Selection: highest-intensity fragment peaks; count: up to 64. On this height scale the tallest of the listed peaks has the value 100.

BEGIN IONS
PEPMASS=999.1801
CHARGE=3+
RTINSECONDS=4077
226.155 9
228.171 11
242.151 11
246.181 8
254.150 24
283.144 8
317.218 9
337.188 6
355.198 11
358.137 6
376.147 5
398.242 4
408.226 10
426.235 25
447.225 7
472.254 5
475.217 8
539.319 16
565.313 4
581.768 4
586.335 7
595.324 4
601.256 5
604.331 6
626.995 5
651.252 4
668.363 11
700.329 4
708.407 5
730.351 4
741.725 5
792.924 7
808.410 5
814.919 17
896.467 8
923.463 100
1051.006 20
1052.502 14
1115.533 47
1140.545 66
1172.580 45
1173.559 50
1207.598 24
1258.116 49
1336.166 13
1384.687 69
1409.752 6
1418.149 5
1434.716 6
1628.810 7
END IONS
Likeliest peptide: KVPGVTAIELDEDTGTFRIYGESAEAVK, probability 0.90
Elemental formula: C132H211N33O46 | Theoretical neutral mass: 2994.5186 Da | Mass error: -0.0 ppm | Intensity explained: 56% | Bonds covered: 10 of 27 | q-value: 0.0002 | Protein: RNA-binding protein FXR1 (Fxr1, Q61584) | Residues: 246-273
Fragment assignments: 228.171 b2 | 246.181 y2 | 254.150 internal VPG | 317.218 y3 | 355.198 internal PGVT | 426.235 internal PGVTA | 539.319 internal PGVTAI | 604.331 y6 | 814.919 y15^2 | 923.463 y26^3 | 1051.006 y19^2 | 1115.533 y20^2 | 1207.598 y22^2 | 1258.116 y23^2 | 1336.166 y25^2 | 1384.687 y26^2

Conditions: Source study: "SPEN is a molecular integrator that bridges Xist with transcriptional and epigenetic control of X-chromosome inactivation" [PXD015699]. Origin (species): Mus musculus. Conditions of this sample: material: nuclear extract; extract: GFP-trap immunoprecipitate. Proteolysis was carried out with trypsin. Mass spectrometer: Q Exactive HF-X. Fragmentation method: HCD.